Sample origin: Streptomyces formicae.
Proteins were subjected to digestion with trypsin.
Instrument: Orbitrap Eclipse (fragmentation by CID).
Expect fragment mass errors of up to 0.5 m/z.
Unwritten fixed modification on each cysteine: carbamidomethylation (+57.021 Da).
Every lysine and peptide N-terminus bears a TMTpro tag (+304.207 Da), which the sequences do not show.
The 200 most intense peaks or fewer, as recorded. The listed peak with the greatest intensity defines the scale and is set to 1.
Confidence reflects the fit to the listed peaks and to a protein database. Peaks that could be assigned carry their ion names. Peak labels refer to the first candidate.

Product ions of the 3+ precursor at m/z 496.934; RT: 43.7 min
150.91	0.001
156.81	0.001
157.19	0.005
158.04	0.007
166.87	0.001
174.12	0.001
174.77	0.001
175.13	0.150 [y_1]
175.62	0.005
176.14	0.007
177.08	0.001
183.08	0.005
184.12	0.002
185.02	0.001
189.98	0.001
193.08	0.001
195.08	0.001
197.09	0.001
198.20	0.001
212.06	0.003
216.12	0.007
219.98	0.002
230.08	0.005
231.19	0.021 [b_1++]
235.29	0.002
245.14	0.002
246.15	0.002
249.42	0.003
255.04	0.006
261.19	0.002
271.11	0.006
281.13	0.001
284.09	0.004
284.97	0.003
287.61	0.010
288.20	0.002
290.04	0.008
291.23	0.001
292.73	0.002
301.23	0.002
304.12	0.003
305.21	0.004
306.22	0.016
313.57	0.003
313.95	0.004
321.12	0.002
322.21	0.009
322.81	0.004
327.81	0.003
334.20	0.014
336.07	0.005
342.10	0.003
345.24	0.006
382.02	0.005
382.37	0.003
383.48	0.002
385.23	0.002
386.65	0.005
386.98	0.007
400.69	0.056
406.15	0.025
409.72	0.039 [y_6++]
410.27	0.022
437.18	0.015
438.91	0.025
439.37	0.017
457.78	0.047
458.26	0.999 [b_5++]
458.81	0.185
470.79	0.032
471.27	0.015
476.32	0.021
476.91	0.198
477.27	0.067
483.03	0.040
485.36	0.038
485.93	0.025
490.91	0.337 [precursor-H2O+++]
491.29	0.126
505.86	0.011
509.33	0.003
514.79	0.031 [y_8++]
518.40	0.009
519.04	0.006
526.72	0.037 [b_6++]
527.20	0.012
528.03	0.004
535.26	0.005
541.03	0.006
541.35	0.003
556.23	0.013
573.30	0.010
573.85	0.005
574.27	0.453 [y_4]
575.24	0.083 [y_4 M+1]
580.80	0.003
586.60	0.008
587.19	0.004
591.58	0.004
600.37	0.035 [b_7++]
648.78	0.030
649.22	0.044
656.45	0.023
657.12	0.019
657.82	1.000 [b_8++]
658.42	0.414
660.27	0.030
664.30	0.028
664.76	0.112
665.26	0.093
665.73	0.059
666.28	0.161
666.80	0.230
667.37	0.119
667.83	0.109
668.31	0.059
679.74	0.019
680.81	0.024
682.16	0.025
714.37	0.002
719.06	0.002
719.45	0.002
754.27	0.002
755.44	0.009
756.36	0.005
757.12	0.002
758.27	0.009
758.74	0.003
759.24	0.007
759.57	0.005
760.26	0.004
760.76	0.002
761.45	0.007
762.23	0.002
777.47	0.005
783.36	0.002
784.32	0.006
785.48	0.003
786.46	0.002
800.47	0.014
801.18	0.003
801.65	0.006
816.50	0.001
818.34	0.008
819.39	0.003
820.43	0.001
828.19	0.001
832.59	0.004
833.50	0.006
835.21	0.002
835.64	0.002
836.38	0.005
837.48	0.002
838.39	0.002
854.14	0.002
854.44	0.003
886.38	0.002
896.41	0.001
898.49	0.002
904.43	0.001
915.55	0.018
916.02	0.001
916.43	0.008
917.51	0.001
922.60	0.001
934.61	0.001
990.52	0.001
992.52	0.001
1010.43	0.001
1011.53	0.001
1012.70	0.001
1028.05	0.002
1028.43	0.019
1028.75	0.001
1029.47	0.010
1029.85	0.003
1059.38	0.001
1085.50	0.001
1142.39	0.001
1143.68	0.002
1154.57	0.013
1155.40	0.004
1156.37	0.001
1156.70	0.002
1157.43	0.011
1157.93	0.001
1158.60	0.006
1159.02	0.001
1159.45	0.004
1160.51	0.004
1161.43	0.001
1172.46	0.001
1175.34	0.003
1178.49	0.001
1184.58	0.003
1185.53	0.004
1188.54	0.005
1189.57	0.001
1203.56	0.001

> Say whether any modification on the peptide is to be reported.
No, none.

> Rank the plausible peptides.
RPLEDHFDR [secure, 99%]

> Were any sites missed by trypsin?
No missed sites.

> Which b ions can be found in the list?
b1, b5, b6, b7 and b8.